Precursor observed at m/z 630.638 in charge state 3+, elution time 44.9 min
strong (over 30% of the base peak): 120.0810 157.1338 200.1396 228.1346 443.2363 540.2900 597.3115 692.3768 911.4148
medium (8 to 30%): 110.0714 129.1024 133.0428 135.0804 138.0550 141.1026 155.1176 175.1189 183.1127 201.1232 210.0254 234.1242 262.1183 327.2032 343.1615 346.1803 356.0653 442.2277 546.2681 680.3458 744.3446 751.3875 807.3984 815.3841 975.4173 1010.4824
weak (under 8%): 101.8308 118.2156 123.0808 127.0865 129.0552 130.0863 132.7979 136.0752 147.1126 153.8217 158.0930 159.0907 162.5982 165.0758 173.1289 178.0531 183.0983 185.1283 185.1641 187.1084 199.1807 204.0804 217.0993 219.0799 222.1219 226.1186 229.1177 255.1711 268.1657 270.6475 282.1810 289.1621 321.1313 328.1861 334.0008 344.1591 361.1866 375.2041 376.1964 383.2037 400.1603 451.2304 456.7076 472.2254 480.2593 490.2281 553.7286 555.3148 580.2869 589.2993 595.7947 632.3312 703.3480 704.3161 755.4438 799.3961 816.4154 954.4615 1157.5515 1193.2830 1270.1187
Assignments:
mz,ion
175.1189,y1
289.1621,y3
346.1803,y4
443.2363,y5
222.1219,y5^2+
540.2900,y6
270.6475,y6^2+
597.3115,y7
744.3446,y8
815.3841,y9
975.4173,y10
228.1346,b2
327.2032,b3
442.2277,b4
555.3148,b5
158.0930,y1-17
580.2869,y7-17
680.3458,y8-64
751.3875,y9-64
911.4148,y10-64
1010.4824,y11-64
1157.5515,y12-64
799.3961,b7-17
200.1396,a2
201.1232,int. DI-28
219.0799,int. AM(ox)
229.1177,int. DI
234.1242,int. NF-28
262.1183,int. NF
328.1861,int. LVD
343.1615,int. DIN
361.1866,int. NFV
375.2041,int. INF
490.2281,int. DINF
120.0810,imm(F)
133.0428,imm(C(cam))
Leading candidate: NLVDINFVC(cam)AM(ox)GPPGGGR
Confidence: near certain
Modifications: carbamidomethylation on C9 and oxidation on M11
Chemical formula: C80H128N24O25S2
Theoretical neutral mass: 1888.8924 Da
Backbone bonds with an ion: 13 of 17
Protein match: Dynein axonemal heavy chain 1 (DNAH1, Q9P2D7)
Protein positions: 2333-2350

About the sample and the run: Sample species: Homo sapiens. Conditions of this sample: material: ejaculated spermatozoa. The protease here was trypsin. Fragmentation was carried out by HCD.